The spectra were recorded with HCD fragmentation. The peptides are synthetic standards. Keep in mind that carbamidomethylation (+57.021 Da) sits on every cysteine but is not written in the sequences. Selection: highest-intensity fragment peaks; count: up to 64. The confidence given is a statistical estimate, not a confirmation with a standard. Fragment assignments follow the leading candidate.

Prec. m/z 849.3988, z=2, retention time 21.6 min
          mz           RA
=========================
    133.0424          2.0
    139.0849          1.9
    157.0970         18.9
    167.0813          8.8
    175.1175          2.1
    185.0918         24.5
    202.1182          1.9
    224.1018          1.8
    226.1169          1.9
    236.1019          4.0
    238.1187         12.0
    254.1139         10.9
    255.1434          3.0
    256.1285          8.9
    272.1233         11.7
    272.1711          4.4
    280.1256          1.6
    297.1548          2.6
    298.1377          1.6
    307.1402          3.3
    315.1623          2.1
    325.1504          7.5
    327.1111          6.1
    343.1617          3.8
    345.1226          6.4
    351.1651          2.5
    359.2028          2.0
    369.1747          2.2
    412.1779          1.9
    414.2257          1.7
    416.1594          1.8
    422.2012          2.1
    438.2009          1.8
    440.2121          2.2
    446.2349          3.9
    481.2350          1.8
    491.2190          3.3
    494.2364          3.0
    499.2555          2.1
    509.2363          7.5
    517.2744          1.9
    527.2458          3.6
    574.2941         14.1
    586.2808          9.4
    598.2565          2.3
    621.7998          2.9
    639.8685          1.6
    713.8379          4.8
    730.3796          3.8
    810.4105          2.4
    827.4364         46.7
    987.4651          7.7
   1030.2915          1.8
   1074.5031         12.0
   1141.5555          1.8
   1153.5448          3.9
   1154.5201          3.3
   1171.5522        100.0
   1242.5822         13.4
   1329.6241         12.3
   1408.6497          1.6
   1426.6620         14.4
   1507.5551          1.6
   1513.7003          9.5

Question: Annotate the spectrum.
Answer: {"imm. C(cam)": 133.0424, "a2": 157.0970, "b2-H2O": 167.0813, "y1": 175.1175, "b2": 185.0918, "int PSA-H2O": 238.1187, "b3-H2O": 254.1139, "y2-NH3": 255.1434, "int PSA": 256.1285, "b3": 272.1233, "y2": 272.1711, "int PSC-H2O": 327.1111, "int SPSA": 343.1617, "int PSC": 345.1226, "b4-H2O": 351.1651, "y3": 359.2028, "b4": 369.1747, "y9^2+": 414.2257, "int APSC": 416.1594, "b5-H2O": 438.2009, "int PSPSA": 440.2121, "y4": 446.2349, "y10^2+": 494.2364, "y5-H2O": 499.2555, "b6-H2O": 509.2363, "y5": 517.2744, "b6": 527.2458, "y6": 574.2941, "y12^2+": 586.2808, "y13^2+": 621.7998, "y15^2+": 713.8379, "y8": 730.3796, "y9-NH3": 810.4105, "y9": 827.4364, "y10": 987.4651, "y11": 1074.5031, "y12-H2O": 1153.5448, "y12-NH3": 1154.5201, "y12": 1171.5522, "y13": 1242.5822, "y14": 1329.6241, "y15-H2O": 1408.6497, "y15": 1426.6620, "y16": 1513.7003}

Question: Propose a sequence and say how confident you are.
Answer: SPSPSAPSCPGVGASSPR, probability 0.99

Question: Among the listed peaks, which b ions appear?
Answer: b2, b3, b4 and b6.

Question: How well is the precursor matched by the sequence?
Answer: theoretical_mz=849.3992; error=-0.5 ppm.